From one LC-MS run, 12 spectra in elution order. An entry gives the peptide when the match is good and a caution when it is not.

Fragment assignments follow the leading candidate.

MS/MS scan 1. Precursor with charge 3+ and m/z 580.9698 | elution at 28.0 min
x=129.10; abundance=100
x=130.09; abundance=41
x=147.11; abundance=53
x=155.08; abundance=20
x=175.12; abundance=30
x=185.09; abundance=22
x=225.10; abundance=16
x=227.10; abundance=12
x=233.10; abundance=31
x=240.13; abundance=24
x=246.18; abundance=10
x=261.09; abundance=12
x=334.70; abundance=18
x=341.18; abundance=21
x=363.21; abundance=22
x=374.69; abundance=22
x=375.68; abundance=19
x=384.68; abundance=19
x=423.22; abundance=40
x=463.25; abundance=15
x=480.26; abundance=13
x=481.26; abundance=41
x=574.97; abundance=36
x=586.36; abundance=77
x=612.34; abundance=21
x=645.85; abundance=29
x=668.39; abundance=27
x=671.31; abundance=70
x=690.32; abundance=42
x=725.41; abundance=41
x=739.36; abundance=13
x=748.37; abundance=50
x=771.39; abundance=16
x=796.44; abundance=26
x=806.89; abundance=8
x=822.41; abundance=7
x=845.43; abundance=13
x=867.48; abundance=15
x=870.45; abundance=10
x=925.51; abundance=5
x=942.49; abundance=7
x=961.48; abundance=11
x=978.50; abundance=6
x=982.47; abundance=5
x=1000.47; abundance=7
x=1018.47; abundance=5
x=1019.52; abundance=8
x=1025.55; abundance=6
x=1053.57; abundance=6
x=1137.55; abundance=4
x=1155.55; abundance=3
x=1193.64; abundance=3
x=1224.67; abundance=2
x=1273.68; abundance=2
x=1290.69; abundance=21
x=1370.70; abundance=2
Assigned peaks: [(147.11, "y(1)+"), (246.18, "y(2)+"), (586.36, "y(6)+"), (925.51, "y(9)+"), (1053.57, "y(11)+"), (612.34, "y(13)++"), (261.09, "b(2)+"), (1155.55, "b(11)+"), (748.37, "b(15)++"), (129.10, "y(1)-H2O+"), (130.09, "y(1)-NH3+"), (671.31, "b(6)-NH3+"), (1000.47, "b(10)-H2O+"), (1137.55, "b(11)-H2O+"), (739.36, "b(15)-H2O++"), (233.10, "a(2)+"), (574.97, "parent-H2O+++"), (341.18, "internal-PTAA")]
Peptide: EMEKGLGATTHPTAAVK (very high, 99%)
Calculated mass: 1739.8876 Da
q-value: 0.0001
Precursor neutral mass: 1739.888 Da

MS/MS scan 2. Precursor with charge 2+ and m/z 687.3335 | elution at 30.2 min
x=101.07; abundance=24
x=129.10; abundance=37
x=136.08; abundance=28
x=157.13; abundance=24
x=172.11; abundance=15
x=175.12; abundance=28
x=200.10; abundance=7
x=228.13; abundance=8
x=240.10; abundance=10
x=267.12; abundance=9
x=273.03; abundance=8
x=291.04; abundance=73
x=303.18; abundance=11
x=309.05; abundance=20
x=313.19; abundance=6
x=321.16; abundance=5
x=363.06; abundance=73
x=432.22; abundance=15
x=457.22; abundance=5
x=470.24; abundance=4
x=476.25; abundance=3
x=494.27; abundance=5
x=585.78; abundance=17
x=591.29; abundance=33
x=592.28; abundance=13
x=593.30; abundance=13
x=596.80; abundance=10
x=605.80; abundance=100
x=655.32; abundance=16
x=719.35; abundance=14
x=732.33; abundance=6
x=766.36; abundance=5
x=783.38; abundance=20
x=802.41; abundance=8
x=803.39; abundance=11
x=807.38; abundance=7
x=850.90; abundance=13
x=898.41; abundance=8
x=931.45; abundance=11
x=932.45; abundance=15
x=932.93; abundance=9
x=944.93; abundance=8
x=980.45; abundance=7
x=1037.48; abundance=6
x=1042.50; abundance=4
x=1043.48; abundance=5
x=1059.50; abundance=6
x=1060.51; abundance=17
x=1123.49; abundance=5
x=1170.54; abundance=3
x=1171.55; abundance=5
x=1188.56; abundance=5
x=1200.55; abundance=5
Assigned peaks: [(655.32, "y(5)+"), (783.38, "y(6)+"), (898.41, "y(7)+"), (591.29, "b(5)+"), (719.35, "b(6)+"), (596.80, "b(10)++"), (321.16, "y(2)-NH3+"), (1037.48, "y(8)-NH3+"), (1200.55, "y(9)-NH3+"), (129.10, "a(2)+"), (101.07, "imm Q"), (136.08, "imm Y")]
Peptide: GVYRDQPYGRY (high, 90%)
Calculated mass: 1372.6524 Da
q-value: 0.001
Precursor neutral mass: 1372.652 Da
Further peaks fit a co-eluting peptide: ALQQEQEIEQR, charge 2, m/z 686.35; its peaks: y(1)+ 175.12, y(2)+ 303.18, b(3)+ 313.19, y(3)+ 432.22, y(6)+ 802.41, y(7)+ 931.45, y(8)+ 1059.50

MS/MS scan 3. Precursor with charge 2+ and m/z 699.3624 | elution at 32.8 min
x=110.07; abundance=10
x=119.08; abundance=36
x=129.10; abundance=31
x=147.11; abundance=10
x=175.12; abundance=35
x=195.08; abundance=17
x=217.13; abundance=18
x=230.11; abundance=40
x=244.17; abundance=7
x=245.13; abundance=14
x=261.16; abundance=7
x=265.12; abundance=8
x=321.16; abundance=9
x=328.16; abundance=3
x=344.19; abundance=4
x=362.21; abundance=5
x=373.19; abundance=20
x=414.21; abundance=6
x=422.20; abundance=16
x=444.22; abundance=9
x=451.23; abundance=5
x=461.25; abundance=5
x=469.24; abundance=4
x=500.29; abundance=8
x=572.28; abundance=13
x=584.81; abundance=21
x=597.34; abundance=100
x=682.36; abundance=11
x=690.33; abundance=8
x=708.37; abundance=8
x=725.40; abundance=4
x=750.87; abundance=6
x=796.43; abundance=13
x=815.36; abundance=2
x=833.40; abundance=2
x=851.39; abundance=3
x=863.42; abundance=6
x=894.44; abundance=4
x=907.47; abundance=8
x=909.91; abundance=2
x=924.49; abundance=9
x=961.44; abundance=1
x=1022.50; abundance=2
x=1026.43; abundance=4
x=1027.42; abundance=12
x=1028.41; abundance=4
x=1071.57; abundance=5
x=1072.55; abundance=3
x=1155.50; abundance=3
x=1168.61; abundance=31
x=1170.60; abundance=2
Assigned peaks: [(147.11, "y(1)+"), (500.29, "y(4)+"), (597.34, "y(5)+"), (725.40, "y(6)+"), (796.43, "y(7)+"), (924.49, "y(8)+"), (1071.57, "y(9)+"), (1168.61, "y(10)+"), (584.81, "y(10)++"), (230.11, "b(2)+"), (129.10, "y(1)-H2O+"), (708.37, "y(6)-NH3+"), (907.47, "y(8)-NH3+"), (217.13, "internal-PF-CO"), (245.13, "internal-PF"), (328.16, "internal-QAQ"), (373.19, "internal-QPF"), (444.22, "internal-PFQA"), (451.23, "internal-QPPQ"), (572.28, "internal-PFQAQ")]
Peptide: TQPFQAQPPQQK (very high, 99%)
Calculated mass: 1396.7099 Da
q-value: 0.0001
Precursor neutral mass: 1396.710 Da

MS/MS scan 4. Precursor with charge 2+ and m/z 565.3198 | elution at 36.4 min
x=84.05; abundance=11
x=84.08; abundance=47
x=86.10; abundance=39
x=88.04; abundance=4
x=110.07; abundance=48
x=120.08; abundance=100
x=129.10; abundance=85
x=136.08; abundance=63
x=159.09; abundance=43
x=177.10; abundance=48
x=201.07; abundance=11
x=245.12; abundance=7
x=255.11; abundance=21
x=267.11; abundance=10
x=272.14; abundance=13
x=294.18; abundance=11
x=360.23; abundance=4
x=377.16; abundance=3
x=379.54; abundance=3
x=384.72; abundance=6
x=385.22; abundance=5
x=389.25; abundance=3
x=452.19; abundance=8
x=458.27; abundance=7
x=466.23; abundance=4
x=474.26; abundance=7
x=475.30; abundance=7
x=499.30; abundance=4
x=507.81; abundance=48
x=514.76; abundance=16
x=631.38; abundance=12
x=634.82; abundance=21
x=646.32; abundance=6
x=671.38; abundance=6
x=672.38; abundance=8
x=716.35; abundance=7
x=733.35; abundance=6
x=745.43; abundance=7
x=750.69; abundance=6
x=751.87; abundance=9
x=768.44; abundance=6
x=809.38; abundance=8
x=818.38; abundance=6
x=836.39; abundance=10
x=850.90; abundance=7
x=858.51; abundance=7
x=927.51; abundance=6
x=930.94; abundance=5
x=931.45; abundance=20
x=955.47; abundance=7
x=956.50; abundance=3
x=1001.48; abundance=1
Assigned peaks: [(458.27, "y(4)+"), (745.43, "y(7)+"), (858.51, "y(8)+"), (507.81, "y(9)++"), (272.14, "b(2)+"), (385.22, "b(3)+"), (672.38, "b(6)+"), (245.12, "y(2)-NH3+"), (499.30, "y(9)-NH3++"), (255.11, "b(2)-NH3+"), (88.04, "a(1)+"), (86.10, "imm L/I")]
Peptide: DRLSSLPVSR (high, 90%)
Calculated mass: 1128.6251 Da
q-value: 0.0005
Precursor neutral mass: 1128.625 Da

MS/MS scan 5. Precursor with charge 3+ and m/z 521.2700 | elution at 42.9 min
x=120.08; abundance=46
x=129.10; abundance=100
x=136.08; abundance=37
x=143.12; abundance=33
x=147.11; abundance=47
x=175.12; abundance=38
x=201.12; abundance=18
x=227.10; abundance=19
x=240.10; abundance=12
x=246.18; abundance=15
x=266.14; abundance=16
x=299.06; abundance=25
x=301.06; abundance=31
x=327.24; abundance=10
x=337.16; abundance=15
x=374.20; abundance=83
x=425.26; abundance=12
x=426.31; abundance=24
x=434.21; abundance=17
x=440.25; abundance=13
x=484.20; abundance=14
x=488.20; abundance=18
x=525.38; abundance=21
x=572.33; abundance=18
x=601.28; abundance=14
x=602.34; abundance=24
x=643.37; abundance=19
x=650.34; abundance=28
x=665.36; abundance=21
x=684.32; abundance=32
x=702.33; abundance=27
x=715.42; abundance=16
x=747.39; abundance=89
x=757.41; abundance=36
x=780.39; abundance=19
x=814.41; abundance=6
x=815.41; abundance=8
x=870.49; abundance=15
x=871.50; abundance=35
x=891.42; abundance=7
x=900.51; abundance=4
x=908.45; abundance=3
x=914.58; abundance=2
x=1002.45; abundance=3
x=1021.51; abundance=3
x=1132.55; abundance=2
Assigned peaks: [(147.11, "y(1)+"), (246.18, "y(2)+"), (650.34, "y(6)+"), (747.39, "y(7)+"), (374.20, "y(7)++"), (488.20, "b(4)+"), (601.28, "b(5)+"), (702.33, "b(6)+"), (815.41, "b(7)+"), (129.10, "y(1)-H2O+"), (684.32, "b(6)-H2O+")]
Peptide: DEKDLTIPESSTVK (very high, 99%)
Calculated mass: 1560.7883 Da
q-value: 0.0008
Precursor neutral mass: 1560.788 Da

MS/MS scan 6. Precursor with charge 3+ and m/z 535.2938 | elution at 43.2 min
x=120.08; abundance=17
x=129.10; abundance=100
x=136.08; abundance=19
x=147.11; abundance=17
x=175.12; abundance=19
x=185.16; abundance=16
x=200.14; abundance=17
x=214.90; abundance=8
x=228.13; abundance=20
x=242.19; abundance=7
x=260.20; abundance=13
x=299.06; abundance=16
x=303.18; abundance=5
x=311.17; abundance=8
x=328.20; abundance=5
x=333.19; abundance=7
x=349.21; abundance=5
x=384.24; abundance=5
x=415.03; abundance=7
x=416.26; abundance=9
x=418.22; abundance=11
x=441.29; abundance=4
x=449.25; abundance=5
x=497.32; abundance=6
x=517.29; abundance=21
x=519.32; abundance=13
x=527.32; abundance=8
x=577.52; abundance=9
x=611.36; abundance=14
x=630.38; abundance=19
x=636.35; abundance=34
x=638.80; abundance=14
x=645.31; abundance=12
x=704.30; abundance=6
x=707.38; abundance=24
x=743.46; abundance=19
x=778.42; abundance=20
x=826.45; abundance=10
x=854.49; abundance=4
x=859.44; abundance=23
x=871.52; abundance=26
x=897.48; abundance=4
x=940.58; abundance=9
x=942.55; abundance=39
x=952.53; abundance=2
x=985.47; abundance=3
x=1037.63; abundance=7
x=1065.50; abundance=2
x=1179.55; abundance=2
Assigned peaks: [(175.12, "y(1)+"), (303.18, "y(2)+"), (416.26, "y(3)+"), (636.35, "y(5)+"), (707.38, "y(6)+"), (778.42, "y(7)+"), (384.24, "b(3)+"), (497.32, "b(4)+"), (611.36, "b(6)+"), (826.45, "b(8)+"), (897.48, "b(9)+"), (449.25, "b(9)++"), (228.13, "internal-LGG"), (136.08, "imm Y")]
Peptide: RINLGGSQAAGYLQR (very high, 99%)
Calculated mass: 1602.8590 Da
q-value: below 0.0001
Precursor neutral mass: 1602.860 Da
Further peaks fit a co-eluting peptide: KAQLIVGWR, charge 2, m/z 535.83; its peaks: b(2)+ 200.14, b(3)+ 328.20, y(3)+ 418.22, y(4)+ 517.29, y(5)+ 630.38, y(6)+ 743.46, y(7)+ 871.52, y(8)+ 942.55

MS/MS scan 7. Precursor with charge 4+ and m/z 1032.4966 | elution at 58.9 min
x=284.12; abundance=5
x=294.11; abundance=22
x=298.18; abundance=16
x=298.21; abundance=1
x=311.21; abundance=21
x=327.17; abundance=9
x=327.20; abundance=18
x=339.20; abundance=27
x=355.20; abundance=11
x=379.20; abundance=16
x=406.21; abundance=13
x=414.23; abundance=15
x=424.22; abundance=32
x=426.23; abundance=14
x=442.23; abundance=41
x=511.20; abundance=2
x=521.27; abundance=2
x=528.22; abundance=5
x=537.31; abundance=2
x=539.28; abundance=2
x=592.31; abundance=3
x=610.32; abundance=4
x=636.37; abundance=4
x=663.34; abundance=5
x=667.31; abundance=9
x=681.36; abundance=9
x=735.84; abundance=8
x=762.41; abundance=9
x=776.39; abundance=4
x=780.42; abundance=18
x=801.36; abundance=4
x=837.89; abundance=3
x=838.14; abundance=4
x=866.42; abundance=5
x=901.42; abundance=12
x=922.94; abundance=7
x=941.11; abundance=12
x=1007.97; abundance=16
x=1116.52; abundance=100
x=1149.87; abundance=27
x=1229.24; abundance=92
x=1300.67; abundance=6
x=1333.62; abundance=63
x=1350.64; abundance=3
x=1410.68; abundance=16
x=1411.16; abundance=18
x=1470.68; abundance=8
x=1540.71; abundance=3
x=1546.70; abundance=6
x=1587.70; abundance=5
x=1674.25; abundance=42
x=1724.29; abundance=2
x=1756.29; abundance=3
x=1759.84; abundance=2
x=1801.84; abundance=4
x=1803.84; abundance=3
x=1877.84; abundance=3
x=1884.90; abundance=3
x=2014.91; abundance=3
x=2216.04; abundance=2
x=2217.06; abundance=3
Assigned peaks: [(776.39, "y(7)+"), (1333.62, "y(12)+"), (667.31, "y(12)++"), (1470.68, "y(13)+"), (735.84, "y(13)++"), (801.36, "y(14)++"), (1801.84, "y(16)+"), (901.42, "y(16)++"), (1674.25, "y(31)++"), (1116.52, "y(31)+++"), (1229.24, "y(35)+++"), (355.20, "b(4)+"), (442.23, "b(5)+"), (539.28, "b(6)+"), (610.32, "b(7)+"), (681.36, "b(8)+"), (780.42, "b(9)+"), (424.22, "b(5)-H2O+"), (521.27, "b(6)-H2O+"), (592.31, "b(7)-H2O+"), (663.34, "b(8)-H2O+"), (762.41, "b(9)-H2O+"), (327.20, "a(4)+"), (414.23, "a(5)+"), (298.18, "internal-PLS"), (327.17, "internal-SPAA"), (339.20, "internal-PAAV"), (528.22, "internal-PGNQM"), (537.31, "internal-PLSPAA")]
Peptide: SGPLSPAAVPGNQMPPRPPSGQSDSIMHPSMNQSSIAQDR (high, 90%)
Calculated mass: 4125.9419 Da
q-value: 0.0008
Precursor neutral mass: 4125.957 Da

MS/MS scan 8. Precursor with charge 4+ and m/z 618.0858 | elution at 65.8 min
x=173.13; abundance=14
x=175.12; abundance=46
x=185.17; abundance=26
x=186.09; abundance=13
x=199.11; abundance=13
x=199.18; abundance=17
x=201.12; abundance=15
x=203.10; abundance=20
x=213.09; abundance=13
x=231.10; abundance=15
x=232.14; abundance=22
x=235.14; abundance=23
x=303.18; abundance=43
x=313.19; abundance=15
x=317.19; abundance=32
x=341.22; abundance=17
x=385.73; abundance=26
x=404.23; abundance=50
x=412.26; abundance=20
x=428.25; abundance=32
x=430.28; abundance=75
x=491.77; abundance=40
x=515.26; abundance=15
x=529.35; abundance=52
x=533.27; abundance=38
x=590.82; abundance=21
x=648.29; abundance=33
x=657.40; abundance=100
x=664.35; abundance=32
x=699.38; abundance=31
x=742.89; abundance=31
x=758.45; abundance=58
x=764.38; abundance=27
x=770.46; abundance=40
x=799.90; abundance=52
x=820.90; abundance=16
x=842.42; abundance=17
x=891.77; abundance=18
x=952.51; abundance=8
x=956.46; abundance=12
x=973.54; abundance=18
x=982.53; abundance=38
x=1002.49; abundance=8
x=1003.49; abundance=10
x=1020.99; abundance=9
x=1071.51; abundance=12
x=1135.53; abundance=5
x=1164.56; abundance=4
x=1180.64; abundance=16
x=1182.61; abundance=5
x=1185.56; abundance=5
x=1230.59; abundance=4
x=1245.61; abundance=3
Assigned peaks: [(175.12, "y(1)+"), (317.19, "y(3)+"), (430.28, "y(4)+"), (529.35, "y(5)+"), (657.40, "y(7)+"), (758.45, "y(8)+"), (699.38, "b(6)+"), (764.38, "b(14)++"), (799.90, "b(15)++"), (173.13, "internal-SI-CO"), (201.12, "internal-SI"), (213.09, "internal-DP")]
Peptide: LRGKEDPWNSISSGALTGAVLAAR (high, 90%)
Calculated mass: 2468.3136 Da
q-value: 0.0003
Precursor neutral mass: 2468.314 Da
Further peaks fit a co-eluting peptide: LVQAIFPTPDPAALKDR, charge 3, m/z 618.02; its peaks: b(3)+ 341.22, b(4)+ 412.26, y(7)+ 770.46, y(9)+ 982.53, y(11)+ 1180.64

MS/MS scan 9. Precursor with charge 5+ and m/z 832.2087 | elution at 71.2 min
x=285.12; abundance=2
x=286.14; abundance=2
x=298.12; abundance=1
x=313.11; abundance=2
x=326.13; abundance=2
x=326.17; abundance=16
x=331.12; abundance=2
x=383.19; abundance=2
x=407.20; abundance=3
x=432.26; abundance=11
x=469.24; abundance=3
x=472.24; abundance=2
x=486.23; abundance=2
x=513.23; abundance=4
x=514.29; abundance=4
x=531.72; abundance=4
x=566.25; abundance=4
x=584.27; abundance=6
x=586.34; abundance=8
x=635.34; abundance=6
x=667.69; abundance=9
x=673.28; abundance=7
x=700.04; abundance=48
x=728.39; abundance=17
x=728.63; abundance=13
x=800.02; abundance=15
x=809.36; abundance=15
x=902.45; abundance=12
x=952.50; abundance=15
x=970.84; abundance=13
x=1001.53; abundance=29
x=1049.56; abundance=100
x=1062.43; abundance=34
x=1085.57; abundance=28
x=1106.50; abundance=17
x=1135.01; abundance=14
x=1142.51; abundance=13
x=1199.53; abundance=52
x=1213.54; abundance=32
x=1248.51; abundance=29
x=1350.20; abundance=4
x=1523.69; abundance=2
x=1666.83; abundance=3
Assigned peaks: [(432.26, "y(4)+"), (407.20, "y(7)++"), (486.23, "y(9)++"), (952.50, "y(17)++"), (635.34, "y(17)+++"), (667.69, "y(18)+++"), (1049.56, "y(19)++"), (700.04, "y(19)+++"), (1350.20, "y(26)++"), (1062.43, "b(9)+"), (531.72, "b(9)++"), (1248.51, "b(10)+"), (673.28, "b(11)++"), (313.11, "b(3)-NH3+"), (286.14, "internal-IDG"), (326.17, "internal-PID"), (331.12, "internal-DGGT"), (383.19, "internal-PIDG")]
Peptide: QNSHFSTMEWPIDGGTSLAPPPPQRDLLLTGHEDGTVR (high, 90%)
Calculated mass: 4156.0072 Da
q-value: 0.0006
Precursor neutral mass: 4156.007 Da

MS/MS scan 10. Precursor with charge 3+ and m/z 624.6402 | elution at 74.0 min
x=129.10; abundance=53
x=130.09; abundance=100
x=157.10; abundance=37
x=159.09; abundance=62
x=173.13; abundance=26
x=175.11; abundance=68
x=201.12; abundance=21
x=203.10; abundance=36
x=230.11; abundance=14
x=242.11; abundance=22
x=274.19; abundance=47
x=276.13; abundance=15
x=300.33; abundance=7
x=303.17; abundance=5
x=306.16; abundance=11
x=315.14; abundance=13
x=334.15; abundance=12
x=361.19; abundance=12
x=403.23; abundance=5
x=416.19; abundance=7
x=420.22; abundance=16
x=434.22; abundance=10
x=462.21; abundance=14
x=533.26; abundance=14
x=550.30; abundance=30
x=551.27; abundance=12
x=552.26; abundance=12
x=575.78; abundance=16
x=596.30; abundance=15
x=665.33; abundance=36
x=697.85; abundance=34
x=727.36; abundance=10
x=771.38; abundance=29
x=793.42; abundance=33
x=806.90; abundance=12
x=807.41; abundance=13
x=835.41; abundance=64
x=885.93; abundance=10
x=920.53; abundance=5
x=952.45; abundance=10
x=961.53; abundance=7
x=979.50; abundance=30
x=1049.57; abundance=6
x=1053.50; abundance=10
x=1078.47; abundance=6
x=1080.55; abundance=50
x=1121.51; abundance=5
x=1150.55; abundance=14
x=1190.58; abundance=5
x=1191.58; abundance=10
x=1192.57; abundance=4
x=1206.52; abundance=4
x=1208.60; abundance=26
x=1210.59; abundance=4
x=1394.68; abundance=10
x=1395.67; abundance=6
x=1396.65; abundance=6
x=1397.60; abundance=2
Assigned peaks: [(274.19, "y(2)+"), (403.23, "y(3)+"), (550.30, "y(4)+"), (665.33, "y(5)+"), (793.42, "y(6)+"), (979.50, "y(7)+"), (1080.55, "y(8)+"), (1208.60, "y(9)+"), (1394.68, "y(10)+"), (697.85, "y(10)++"), (771.38, "y(11)++"), (806.90, "y(12)++"), (835.41, "y(13)++"), (885.93, "y(14)++"), (203.10, "b(2)+"), (1191.58, "y(9)-NH3+"), (596.30, "y(9)-NH3++"), (242.11, "b(3)-H2O+"), (175.11, "a(2)+"), (230.11, "internal-QT"), (276.13, "internal-GAF"), (306.16, "internal-FW-CO"), (315.14, "internal-WQ"), (334.15, "internal-FW"), (416.19, "internal-WQT"), (462.21, "internal-FWQ"), (159.09, "imm W")]
Peptide: TTGAFWQTWKDFEVR (very high, 99%)
Calculated mass: 1870.9002 Da
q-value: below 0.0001
Precursor neutral mass: 1870.899 Da

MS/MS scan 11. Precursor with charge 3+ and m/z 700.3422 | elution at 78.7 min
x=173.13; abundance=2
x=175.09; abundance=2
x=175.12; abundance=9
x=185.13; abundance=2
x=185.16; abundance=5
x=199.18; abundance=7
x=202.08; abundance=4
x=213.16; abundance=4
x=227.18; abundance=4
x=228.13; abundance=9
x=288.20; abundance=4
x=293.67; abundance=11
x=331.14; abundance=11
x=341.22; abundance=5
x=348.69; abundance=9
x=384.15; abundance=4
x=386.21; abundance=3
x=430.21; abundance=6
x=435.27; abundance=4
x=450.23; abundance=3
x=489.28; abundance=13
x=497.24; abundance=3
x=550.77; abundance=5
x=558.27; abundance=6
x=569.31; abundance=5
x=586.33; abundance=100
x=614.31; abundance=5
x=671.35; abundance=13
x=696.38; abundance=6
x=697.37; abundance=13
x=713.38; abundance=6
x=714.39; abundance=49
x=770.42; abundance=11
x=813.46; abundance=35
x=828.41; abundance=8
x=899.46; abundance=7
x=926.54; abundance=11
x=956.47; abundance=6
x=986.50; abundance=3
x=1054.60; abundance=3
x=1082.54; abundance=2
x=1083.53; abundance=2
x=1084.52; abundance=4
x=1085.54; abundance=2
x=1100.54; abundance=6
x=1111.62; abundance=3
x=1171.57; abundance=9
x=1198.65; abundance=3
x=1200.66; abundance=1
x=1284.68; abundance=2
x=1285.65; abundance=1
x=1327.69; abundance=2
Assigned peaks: [(175.12, "y(1)+"), (288.20, "y(2)+"), (435.27, "y(3)+"), (713.38, "y(5)+"), (828.41, "y(6)+"), (956.47, "y(7)+"), (1084.52, "y(8)+"), (227.18, "b(2)+"), (199.18, "a(2)+")]
Peptide: LLETTAEEQQQDFMFLR (high, 90%)
Calculated mass: 2098.0041 Da
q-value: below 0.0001
Precursor neutral mass: 2098.005 Da

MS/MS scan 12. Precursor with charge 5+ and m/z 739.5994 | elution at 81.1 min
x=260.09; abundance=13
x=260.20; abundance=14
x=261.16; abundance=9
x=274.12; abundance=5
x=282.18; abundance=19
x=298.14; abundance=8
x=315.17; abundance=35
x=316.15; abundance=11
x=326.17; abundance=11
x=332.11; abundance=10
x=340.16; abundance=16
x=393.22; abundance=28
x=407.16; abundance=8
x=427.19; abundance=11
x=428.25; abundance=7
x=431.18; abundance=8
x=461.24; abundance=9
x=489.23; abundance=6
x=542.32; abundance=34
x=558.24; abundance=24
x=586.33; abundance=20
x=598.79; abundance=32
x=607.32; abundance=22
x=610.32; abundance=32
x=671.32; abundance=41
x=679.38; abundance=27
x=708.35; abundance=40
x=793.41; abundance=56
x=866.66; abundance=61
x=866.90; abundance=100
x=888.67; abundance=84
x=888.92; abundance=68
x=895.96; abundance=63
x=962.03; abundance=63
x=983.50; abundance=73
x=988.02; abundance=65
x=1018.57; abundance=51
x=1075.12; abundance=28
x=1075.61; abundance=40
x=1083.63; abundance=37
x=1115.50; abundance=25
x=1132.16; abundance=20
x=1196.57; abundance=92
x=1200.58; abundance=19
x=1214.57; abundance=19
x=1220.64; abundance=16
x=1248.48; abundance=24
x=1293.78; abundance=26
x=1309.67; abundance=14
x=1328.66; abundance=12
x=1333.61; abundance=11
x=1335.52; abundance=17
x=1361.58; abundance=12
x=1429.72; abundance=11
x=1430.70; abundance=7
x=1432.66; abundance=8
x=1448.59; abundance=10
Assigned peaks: [(1083.63, "y(10)+"), (542.32, "y(10)++"), (1293.78, "y(12)+"), (962.03, "y(18)++"), (1018.57, "y(19)++"), (679.38, "y(19)+++"), (1075.12, "y(20)++"), (1333.61, "b(13)+"), (1432.66, "b(14)+"), (1075.61, "y(20)++ isotope")]
Peptide: AFPGGQSMILDSEVLLIDNNTGKPLPFGTLGVHKK (low, 60%) / other (low, 40%)
Precursor neutral mass: 3692.961 Da
Further peaks fit a co-eluting peptide: SGVAITFLTKEDSAVFYELK, charge 3, m/z 740.06; its peaks: y(2)+ 260.20, b(4)+ 315.17, b(5)+ 428.25, y(10)+ 1200.58, y(12)+ 1429.72

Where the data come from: The sample analysed here came from Mus musculus. Conditions of this sample: material: nuclear extract; extract: GFP-trap immunoprecipitate. Proteins were digested with trypsin. Spectra from Q Exactive HF-X, fragmentation method HCD.